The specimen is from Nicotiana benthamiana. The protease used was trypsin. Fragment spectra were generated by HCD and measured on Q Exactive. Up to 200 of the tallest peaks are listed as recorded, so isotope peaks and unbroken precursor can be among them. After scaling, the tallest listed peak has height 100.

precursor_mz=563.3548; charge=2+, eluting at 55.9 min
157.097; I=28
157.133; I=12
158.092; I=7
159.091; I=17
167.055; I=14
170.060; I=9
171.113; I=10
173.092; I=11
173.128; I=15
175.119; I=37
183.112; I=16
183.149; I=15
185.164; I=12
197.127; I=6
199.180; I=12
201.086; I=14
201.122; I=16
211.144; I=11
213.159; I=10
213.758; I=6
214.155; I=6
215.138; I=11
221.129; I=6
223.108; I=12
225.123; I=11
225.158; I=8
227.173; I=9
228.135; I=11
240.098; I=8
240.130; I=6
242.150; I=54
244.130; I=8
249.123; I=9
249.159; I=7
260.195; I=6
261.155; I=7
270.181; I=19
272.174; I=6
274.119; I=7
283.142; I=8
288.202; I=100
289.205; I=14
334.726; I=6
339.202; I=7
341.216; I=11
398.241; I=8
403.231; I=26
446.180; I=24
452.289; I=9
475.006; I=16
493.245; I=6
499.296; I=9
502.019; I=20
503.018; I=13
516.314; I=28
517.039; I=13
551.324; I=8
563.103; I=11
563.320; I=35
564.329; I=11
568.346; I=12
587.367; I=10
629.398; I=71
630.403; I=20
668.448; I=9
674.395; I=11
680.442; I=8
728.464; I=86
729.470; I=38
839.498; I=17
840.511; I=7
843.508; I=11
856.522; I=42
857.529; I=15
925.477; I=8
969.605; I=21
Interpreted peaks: {"288.202": "y2", "728.464": "y6", "629.398": "y5", "242.150": "internal LQ", "856.522": "y7", "729.470": "y6+i", "175.119": "y1", "157.097": "b2", "516.314": "y4", "403.231": "y3", "969.605": "y8", "630.403": "y5+i", "270.181": "b3", "839.498": "y7-NH3", "857.529": "y7+i", "289.205": "y2+i", "199.180": "internal LL-CO", "185.164": "internal VL-CO", "341.216": "internal VLQ", "228.135": "internal QV", "213.159": "internal VL", "227.173": "internal LL", "398.241": "b4", "158.092": "y1-NH3", "214.155": "internal LQ-CO"}
Proposed peptide: GVLQVLLDLR - 0.99
Theoretical neutral mass: 1124.6917 Da
Error: +2.9 ppm
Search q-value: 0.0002
Observed mass: 1124.695 Da